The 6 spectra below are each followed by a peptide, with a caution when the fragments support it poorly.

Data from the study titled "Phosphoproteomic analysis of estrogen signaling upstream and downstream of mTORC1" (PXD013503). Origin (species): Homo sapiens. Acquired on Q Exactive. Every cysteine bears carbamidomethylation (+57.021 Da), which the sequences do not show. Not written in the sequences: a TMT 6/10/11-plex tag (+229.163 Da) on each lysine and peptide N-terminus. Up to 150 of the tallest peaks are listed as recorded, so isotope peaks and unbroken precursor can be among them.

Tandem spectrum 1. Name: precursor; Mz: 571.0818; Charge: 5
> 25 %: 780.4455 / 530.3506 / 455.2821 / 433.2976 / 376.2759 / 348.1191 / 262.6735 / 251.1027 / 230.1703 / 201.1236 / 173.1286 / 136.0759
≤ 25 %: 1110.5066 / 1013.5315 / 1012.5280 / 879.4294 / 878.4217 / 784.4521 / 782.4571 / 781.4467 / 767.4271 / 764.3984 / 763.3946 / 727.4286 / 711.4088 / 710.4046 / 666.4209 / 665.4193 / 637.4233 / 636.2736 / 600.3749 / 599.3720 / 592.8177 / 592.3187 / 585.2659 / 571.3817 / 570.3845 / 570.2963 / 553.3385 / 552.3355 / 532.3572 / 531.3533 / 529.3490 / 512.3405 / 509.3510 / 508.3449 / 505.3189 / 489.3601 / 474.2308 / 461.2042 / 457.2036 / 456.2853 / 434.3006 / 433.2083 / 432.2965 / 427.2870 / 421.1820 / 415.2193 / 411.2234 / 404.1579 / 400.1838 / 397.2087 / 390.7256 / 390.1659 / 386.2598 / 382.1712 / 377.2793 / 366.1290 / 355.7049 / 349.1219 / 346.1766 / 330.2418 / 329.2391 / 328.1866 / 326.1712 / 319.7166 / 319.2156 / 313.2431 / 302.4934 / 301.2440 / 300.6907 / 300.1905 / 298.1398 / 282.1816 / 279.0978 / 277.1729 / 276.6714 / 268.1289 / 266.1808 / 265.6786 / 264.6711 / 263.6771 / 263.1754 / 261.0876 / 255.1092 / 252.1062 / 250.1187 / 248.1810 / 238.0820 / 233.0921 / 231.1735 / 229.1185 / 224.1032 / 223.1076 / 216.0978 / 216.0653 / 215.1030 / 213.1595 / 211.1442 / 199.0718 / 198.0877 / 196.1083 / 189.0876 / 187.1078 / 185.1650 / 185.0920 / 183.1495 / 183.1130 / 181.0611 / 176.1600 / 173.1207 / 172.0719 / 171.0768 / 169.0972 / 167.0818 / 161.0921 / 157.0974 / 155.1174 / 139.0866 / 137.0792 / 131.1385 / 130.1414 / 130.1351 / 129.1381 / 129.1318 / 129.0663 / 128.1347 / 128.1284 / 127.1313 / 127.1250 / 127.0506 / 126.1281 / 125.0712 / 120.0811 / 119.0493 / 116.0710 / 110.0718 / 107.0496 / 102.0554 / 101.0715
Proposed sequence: none found

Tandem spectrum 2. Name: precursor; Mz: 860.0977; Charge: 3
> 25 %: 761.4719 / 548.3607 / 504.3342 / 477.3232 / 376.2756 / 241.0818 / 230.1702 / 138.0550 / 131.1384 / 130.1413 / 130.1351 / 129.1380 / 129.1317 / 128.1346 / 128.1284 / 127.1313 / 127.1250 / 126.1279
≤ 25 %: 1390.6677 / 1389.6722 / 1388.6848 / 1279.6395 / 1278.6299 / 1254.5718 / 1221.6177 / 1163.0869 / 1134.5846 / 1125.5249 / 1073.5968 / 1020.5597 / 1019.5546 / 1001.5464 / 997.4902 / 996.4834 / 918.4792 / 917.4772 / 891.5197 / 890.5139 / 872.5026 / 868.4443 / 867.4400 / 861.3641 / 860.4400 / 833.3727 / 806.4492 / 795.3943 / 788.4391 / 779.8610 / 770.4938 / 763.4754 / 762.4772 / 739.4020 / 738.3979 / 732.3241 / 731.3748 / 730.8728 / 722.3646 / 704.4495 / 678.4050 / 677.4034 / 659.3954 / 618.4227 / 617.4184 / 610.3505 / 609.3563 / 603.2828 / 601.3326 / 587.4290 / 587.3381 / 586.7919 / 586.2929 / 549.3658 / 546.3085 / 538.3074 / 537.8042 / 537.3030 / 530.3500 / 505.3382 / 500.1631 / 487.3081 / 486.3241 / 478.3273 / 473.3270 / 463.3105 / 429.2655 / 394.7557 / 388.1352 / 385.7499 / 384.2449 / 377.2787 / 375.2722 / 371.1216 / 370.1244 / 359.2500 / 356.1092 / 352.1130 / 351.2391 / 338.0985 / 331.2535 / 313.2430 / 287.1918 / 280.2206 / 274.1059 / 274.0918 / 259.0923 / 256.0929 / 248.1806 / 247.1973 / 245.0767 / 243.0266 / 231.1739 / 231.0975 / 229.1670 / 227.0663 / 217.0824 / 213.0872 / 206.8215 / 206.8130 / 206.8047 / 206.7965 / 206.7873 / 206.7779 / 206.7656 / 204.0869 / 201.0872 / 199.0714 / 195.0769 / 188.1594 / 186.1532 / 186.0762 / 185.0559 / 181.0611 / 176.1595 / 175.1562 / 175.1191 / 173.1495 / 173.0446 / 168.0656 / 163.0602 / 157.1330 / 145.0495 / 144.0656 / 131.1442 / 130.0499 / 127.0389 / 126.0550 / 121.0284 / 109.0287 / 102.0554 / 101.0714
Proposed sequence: unknown

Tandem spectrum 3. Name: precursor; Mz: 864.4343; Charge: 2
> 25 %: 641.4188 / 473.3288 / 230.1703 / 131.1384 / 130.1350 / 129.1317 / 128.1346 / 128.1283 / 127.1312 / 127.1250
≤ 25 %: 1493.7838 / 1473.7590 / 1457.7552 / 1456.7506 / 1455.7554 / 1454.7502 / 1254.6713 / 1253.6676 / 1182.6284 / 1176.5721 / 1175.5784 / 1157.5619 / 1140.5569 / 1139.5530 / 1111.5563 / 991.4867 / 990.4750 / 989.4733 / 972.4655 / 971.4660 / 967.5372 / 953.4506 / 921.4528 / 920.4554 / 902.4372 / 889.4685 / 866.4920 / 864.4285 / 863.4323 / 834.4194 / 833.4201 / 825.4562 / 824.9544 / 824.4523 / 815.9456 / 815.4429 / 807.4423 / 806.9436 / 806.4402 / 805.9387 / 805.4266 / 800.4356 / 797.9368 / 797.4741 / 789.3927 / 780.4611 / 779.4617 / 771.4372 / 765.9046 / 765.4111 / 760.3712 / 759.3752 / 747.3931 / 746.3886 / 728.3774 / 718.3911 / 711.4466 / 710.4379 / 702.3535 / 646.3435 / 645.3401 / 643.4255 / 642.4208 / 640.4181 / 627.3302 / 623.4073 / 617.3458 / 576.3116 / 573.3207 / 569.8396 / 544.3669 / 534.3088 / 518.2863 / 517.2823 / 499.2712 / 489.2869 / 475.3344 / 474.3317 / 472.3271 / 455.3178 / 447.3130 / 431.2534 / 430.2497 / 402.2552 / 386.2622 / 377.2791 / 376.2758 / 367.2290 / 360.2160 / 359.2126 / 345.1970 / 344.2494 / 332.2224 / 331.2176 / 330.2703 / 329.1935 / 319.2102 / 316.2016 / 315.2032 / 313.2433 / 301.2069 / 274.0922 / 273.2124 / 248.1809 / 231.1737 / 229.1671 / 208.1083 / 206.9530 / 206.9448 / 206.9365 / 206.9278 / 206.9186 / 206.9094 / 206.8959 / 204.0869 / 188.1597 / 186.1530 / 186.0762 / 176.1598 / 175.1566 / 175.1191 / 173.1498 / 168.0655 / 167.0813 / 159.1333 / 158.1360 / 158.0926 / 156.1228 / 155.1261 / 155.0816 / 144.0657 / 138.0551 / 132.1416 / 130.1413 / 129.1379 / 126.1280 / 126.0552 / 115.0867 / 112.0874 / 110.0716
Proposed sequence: EASQTSSS[Phospho]PAPK
Probability: 0.98
Alternative assignments: none in contention
Bond coverage: 11 of 11 | Protein match: G1/S-specific cyclin-D3 (CCND3, P30281)
Fragment annotation: 376.2758 y1; 473.3288 y2; 544.3669 y3; 641.4188 y4; 359.2126 b1; 430.2497 b2; 517.2823 b3; 645.3401 b4; 746.3886 b5; 833.4201 b6; 920.4554 b7; 455.3178 y2-H2O; 623.4073 y4-H2O; 710.4379 y5-H3PO4; 797.4741 y6-H3PO4; 499.2712 b3-H2O; 627.3302 b4-H2O; 728.3774 b5-H2O; 902.4372 b7-H2O; 989.4733 b8-H3PO4; 1157.5619 b10-H3PO4; 331.2176 a1; 402.2552 a2; 489.2869 a3; 617.3458 a4; 718.3911 a5; 805.4266 a6; 815.4429 precursor-H3PO4^2; 864.4285 precursor^2; 230.1703 tag ion; 126.1280 tag reporter; 127.1250 tag reporter; 127.1312 tag reporter; 128.1283 tag reporter; 128.1346 tag reporter; 129.1317 tag reporter; 129.1379 tag reporter; 130.1350 tag reporter; 130.1413 tag reporter; 131.1384 tag reporter; 132.1416 tag reporter M+1; 231.1737 tag ion M+1; 332.2224 a1 M+1; 360.2160 b1 M+1; 377.2791 y1 M+1; 431.2534 b2 M+1; 474.3317 y2 M+1; 475.3344 y2 M+2; 518.2863 b3 M+1; 642.4208 y4 M+1; 643.4255 y4 M+2; 646.3435 b4 M+1; 711.4466 y5-H3PO4 M+1; 747.3931 b5 M+1; 815.9456 precursor-H3PO4^2 M+1; 834.4194 b6 M+1; 921.4528 b7 M+1; 990.4750 b8-H3PO4 M+1; 991.4867 b8-H3PO4 M+2

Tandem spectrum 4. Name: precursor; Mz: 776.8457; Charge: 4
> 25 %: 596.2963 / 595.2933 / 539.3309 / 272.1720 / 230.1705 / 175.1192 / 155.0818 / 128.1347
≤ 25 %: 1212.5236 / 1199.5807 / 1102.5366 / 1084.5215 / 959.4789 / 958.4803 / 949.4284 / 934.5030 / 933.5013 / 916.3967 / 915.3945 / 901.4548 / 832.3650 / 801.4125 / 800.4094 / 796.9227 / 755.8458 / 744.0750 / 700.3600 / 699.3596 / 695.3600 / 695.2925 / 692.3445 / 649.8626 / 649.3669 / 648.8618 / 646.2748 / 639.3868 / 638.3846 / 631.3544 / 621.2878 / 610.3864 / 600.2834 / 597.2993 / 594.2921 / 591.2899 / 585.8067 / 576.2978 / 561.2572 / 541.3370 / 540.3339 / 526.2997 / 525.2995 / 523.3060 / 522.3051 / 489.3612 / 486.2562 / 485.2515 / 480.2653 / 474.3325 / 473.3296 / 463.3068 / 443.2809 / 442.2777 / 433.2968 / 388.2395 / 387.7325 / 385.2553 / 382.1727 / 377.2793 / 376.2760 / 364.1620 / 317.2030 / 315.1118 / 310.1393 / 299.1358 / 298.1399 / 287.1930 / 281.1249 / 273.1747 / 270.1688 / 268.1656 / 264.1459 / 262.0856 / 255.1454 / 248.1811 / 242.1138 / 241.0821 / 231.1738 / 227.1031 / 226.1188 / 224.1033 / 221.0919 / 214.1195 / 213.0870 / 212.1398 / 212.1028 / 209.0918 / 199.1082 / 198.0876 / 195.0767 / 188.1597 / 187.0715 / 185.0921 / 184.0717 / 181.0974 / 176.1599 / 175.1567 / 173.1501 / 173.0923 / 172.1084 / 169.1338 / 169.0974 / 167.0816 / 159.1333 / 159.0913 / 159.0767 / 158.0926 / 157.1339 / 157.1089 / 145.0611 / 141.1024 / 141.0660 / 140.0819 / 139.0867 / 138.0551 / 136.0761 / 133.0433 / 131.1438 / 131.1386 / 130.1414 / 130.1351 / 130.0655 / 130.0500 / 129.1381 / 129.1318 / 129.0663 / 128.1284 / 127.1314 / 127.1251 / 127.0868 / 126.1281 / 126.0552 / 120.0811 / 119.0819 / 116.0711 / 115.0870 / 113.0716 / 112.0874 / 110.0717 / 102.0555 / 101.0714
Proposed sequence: SYDPPCPGHWT[Phospho]PEAPGSGTTCPGLPR picked at isotope +1
Probability: 0.55
Alternative assignments: SYDPPCPGHWTPEAPGS[Phospho]GTTCPGLPR picked at isotope +1, probability 0.40
These differ only in where the modification sits.
Protein match: Nucleolar protein 3 (NOL3, O60936)
Fragment annotation, taking the likeliest candidate: 175.1192 y1; 272.1720 y2; 385.2553 y3; 442.2777 y4; 539.3309 y5; 270.1688 y5^2; 699.3596 y6; 800.4094 y7; 901.4548 y8; 958.4803 y9; 1102.5366 y11; 1199.5807 y12; 317.2030 b1; 480.2653 b2; 595.2933 b3; 692.3445 b4; 949.4284 b6; 157.1089 y1-H2O; 158.0926 y1-NH3; 255.1454 y2-NH3; 522.3051 y5-NH3; 1084.5215 y11-H2O; 591.2899 y12-H2O^2; 127.0868 int PG-CO; 141.0660 int GT-H2O; 141.1024 int AP-CO; 145.0611 int GS; 155.0818 int PG; 159.0767 int GT; 169.0974 int AP; 185.0921 int DP-CO; 199.1082 int PE-CO; 209.0918 int PE-H2O; 213.0870 int DP; 224.1033 int PGS-H2O; 226.1188 int APG; 227.1031 int PE; 242.1138 int PGS; 262.0856 int TC; 268.1656 int PGL; 298.1399 int PEA; 299.1358 int PGSG; 310.1393 int DPP; 315.1118 int CPG; 646.2748 int PPCPGH; 102.0555 imm. E; 110.0717 imm. H; 112.0874 imm. R-NH3; 133.0433 imm. C(cam); 136.0761 imm. Y; 159.0913 imm. W; 230.1705 tag ion; 126.1281 tag reporter; 127.1251 tag reporter; 127.1314 tag reporter; 128.1284 tag reporter; 128.1347 tag reporter; 129.1318 tag reporter; 129.1381 tag reporter; 130.1351 tag reporter; 130.1414 tag reporter; 131.1386 tag reporter; 131.1438 tag reporter; 231.1738 tag ion M+1; 273.1747 y2 M+1; 443.2809 y4 M+1; 523.3060 y5-NH3 M+1; 540.3339 y5 M+1; 541.3370 y5 M+2; 596.2963 b3 M+1; 597.2993 b3 M+2; 700.3600 y6 M+1; 801.4125 y7 M+1; 959.4789 y9 M+1

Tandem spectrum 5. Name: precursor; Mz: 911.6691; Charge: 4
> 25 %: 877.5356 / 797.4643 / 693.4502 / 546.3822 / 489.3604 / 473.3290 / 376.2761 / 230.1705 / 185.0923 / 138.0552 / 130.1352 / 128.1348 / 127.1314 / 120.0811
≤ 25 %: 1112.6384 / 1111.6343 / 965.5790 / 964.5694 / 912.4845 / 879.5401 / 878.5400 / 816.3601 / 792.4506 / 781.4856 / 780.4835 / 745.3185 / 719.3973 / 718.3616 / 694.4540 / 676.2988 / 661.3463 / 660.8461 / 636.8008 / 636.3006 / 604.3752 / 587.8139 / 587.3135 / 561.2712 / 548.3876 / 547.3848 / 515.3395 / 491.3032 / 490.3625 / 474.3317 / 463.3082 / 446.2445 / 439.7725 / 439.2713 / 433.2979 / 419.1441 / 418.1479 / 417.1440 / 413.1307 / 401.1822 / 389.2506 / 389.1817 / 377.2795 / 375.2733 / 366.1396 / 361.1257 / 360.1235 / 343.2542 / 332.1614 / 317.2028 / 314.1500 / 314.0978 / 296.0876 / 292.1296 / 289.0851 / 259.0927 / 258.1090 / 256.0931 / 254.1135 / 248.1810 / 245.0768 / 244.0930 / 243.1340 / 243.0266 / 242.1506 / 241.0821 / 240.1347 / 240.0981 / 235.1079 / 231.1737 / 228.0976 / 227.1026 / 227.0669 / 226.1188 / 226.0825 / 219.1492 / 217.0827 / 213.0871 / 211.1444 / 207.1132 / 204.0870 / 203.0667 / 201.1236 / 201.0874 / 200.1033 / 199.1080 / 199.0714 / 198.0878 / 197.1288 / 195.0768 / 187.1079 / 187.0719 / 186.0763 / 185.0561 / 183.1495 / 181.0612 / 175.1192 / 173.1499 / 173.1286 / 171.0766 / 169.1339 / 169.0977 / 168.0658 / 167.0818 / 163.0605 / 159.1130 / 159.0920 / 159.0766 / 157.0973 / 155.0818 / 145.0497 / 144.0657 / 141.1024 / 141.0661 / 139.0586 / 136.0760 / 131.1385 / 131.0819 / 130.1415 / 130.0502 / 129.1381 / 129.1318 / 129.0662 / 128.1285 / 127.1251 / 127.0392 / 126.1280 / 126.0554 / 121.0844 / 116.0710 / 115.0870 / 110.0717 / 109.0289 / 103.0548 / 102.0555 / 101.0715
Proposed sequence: none found

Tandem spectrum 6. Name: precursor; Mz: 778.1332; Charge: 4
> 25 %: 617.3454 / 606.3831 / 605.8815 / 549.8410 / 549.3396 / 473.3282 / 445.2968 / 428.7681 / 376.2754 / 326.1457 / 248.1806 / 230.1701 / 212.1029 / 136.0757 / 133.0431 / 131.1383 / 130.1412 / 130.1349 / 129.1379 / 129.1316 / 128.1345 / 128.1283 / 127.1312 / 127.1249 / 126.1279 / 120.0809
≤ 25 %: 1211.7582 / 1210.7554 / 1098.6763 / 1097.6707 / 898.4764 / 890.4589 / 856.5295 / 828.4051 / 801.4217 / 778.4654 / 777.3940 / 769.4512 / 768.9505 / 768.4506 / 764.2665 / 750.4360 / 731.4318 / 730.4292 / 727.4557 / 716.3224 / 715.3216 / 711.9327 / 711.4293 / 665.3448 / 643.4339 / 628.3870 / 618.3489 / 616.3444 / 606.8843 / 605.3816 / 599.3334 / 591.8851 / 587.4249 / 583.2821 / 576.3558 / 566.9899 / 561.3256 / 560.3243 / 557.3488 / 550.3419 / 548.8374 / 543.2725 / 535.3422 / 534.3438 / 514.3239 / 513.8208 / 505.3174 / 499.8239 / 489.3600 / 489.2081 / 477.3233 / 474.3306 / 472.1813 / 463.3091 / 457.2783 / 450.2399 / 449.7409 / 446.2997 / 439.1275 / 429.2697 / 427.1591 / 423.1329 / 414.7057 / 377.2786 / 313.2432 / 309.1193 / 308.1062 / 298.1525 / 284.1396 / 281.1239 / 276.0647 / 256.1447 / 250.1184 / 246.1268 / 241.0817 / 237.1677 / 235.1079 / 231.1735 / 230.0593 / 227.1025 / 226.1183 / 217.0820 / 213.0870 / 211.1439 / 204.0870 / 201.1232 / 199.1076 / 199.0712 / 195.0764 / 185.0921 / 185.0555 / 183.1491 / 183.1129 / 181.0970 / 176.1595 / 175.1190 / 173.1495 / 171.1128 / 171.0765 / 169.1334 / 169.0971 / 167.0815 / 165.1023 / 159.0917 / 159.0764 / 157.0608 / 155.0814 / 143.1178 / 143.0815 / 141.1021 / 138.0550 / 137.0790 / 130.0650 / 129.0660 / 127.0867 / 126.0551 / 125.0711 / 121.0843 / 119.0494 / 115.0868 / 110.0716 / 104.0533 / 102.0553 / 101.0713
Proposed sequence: KGPDGLALPNNYCDFCLGDS[Phospho]K picked at isotope +1
Probability: 0.99
Alternative assignments: none in contention
Bond coverage: 12 of 20 | Protein match: Zinc finger protein ubi-d4 (DPF2, Q92785)
Fragment annotation: 376.2754 y1; 543.2725 y2; 715.3216 y4; 828.4051 y5; 414.7057 y5^2; 587.4249 b1; 856.5295 b4; 428.7681 b4^2; 457.2783 b5^2; 513.8208 b6^2; 1097.6707 b7; 549.3396 b7^2; 1210.7554 b8; 605.8815 b8^2; 711.4293 b10^2; 768.4506 b11^2; 445.2968 y2-H3PO4; 560.3243 y3-H3PO4; 617.3454 y4-H3PO4; 730.4292 y5-H3PO4; 890.4589 y6-H3PO4; 127.0867 int GP-CO; 143.1178 int GL-CO; 155.0814 int GP; 171.1128 int GL; 183.1491 int LP-CO; 185.0921 int PD-CO; 211.1439 int LP; 212.1029 int PN; 213.0870 int PD; 276.0647 int CD; 308.1062 int FC; 326.1457 int PNN; 423.1329 int CDF; 439.1275 int YCD; 489.2081 int PNNY; 764.2665 int PNNYCD; 120.0809 imm. F; 133.0431 imm. C(cam); 136.0757 imm. Y; 230.1701 tag ion; 126.1279 tag reporter; 127.1249 tag reporter; 127.1312 tag reporter; 128.1283 tag reporter; 128.1345 tag reporter; 129.1316 tag reporter; 129.1379 tag reporter; 130.1349 tag reporter; 130.1412 tag reporter; 131.1383 tag reporter; 121.0843 imm. F M+1; 137.0790 imm. Y M+1; 231.1735 tag ion M+1; 377.2786 y1 M+1; 429.2697 b4^2 M+1; 446.2997 y2-H3PO4 M+1; 514.3239 b6^2 M+1; 549.8410 b7^2 M+1; 550.3419 b7^2 M+2; 561.3256 y3-H3PO4 M+1; 606.3831 b8^2 M+1; 606.8843 b8^2 M+2; 618.3489 y4-H3PO4 M+1; 711.9327 b10^2 M+1; 716.3224 y4 M+1; 731.4318 y5-H3PO4 M+1; 768.9505 b11^2 M+1; 769.4512 b11^2 M+2; 1098.6763 b7 M+1; 1211.7582 b8 M+1